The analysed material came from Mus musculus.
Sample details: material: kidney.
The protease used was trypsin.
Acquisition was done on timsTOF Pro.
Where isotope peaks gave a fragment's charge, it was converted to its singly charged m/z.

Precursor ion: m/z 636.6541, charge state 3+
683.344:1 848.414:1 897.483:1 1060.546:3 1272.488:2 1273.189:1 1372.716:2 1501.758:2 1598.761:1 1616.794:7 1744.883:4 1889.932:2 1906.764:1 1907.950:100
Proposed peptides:
1. YKDEAQLYK[hydroxyisobutyryl]EEHLR (prob. 90%)
Chemical formula: C85H130N22O28 | Theoretical neutral mass: 1906.9425 Da | Precursor mass error: -1.1 ppm | Share of listed intensity explained: 95% | Residues the ladder does not order: A5-L7, E10-R14
Peak annotations: y5 683.344, b7 848.414, y6 897.483, y7 1060.546, y10 1372.716, y11 1501.758, y12-18 1598.761, y12 1616.794, y13 1744.883, precursor 1907.950